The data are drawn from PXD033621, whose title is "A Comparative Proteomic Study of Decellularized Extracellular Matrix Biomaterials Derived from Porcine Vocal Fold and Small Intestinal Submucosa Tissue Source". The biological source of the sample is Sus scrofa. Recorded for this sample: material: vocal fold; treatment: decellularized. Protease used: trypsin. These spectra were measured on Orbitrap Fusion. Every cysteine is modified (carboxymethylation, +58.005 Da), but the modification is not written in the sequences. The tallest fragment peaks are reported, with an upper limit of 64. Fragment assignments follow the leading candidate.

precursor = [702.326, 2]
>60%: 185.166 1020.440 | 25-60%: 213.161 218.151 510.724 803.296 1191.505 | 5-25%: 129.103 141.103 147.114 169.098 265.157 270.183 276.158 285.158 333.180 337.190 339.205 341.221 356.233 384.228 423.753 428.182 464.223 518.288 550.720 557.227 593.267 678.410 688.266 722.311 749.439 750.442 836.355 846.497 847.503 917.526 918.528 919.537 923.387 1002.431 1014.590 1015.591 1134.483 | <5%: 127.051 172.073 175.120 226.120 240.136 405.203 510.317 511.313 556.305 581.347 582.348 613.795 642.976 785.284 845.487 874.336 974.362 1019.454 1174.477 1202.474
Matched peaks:
mz,ion
147.114,y1 +K
218.151,y2 +A
333.180,y3 +N(deam)
464.223,y4 +M
593.267,y5 +E
722.311,y6 +E
836.355,y7 +N
923.387,y8 +S
1020.440,y9 +P
510.724,y9++
1134.483,y10 +N
1191.505,y11 +G
213.161,b2 +VL
270.183,b3 +G
384.228,b4 +N
129.103,y1-H2O
1002.431,y9-H2O
1174.477,y11-NH3
185.166,a2
356.233,a4
172.073,int GN
285.158,int LGN
428.182,int PSNE
557.227,int PSNEE
688.266,int PSNEEM
Assignment: VLGNPSNEEMN(deam)AK, very strong, 99%
Modified residues: deamidation on N11
Formula: C57H94N16O23S
Backbone bonds with an ion: 11 of 12